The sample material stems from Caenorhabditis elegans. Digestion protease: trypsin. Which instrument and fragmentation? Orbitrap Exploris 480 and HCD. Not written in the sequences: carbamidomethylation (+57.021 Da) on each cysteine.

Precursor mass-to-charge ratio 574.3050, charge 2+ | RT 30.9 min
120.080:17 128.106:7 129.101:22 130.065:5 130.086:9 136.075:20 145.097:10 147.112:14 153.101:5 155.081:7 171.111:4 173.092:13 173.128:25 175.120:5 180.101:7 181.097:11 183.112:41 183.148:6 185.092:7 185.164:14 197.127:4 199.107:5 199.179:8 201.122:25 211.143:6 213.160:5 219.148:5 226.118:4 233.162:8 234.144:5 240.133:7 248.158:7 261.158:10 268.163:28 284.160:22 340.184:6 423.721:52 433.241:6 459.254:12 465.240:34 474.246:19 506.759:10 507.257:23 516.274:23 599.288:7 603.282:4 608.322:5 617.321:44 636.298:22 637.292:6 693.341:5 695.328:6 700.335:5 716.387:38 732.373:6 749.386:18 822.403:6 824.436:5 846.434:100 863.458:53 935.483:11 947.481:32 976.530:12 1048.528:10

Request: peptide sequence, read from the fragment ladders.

For precursor m/z 574.3050 and charge 2+: neutral mass 1146.595 Da.

y series, read from the C-terminus, starting from water plus a proton (19.018):
y1 147.112: +128.094 = K
y2 248.158: +101.046 = T
y4 507.257: +259.099 = a gap that could be C(+57.02) + V, or M + Q
y5 636.298: +129.041 = E
y6 749.386: +113.088 = L/I
y7 846.434: +97.048 = P
y8 947.481: +101.047 = T
y9 1048.528: +101.047 = T
How far from the last y ion to MH+? 99.07 = V

Putting the steps together: VTTPLE(259.099 Da)TK. This is not a full sequence. Leu and Ile weigh the same, so both are written L.

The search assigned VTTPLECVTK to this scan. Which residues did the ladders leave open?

C(cam)V accounts for the 259.099 gap (calc. 259.099).
The whole peptide comes to 1146.595 Da, against 1146.595 measured.

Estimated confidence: very strong, 99%
Interpreted peaks: 846.434 = y7; 423.721 = y7²⁺; 183.112 = b2-H2O; 465.240 = y8-H2O²⁺; 947.481 = y8; 201.122 = b2; 173.128 = a2; 507.257 = y4; 636.298 = y5; 284.160 = b3-H2O; 129.101 = y1-H2O; 474.246 = y8²⁺; 749.386 = y6; 147.112 = y1; 181.097 = int TP-H2O; 1048.528 = y9; 130.086 = y1-NH3; 248.158 = y2; 183.148 = int PL-CO; 340.184 = int PLE; 211.143 = int PL; 700.335 = int PLECVT; 199.107 = int TP; 171.111 = int TP-CO